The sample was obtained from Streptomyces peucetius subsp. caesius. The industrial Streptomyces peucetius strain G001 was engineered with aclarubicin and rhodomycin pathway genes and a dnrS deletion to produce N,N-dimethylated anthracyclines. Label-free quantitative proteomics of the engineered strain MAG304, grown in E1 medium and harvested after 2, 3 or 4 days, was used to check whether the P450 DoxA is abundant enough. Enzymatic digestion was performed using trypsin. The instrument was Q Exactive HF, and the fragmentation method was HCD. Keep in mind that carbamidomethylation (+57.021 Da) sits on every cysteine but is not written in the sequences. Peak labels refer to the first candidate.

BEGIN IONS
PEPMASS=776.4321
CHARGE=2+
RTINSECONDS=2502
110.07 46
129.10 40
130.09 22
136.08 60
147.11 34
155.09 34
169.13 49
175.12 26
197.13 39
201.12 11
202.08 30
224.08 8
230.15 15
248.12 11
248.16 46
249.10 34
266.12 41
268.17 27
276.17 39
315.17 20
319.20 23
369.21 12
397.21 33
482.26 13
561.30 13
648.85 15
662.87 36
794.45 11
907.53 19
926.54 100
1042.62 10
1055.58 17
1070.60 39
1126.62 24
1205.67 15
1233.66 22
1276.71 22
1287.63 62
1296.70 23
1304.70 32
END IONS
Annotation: y_1-H2O 129.10, y_1-NH3 130.09, immonium Y 136.08, y_1 147.11, y_2-H2O 230.15, y_2 248.16, internal LPG 268.17, y_3 319.20, y_4 482.26, y_11++ 648.85, b_8 794.45, b_9 907.53, b_10 1070.60, a_11 1205.67, b_11 1233.66, a_12 1276.71, y_11 1296.70, b_12 1304.70
ID: AALPGRVELYYATK
Confidence: confident, 99%
Mods: none
Formula: C72H114N18O20
Theoretical neutral mass: 1550.8457 Da
Precursor error: +2.6 ppm
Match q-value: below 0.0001
Measured neutral mass: 1550.850 Da
Stretches of unproven order: A1-L3, P4-E8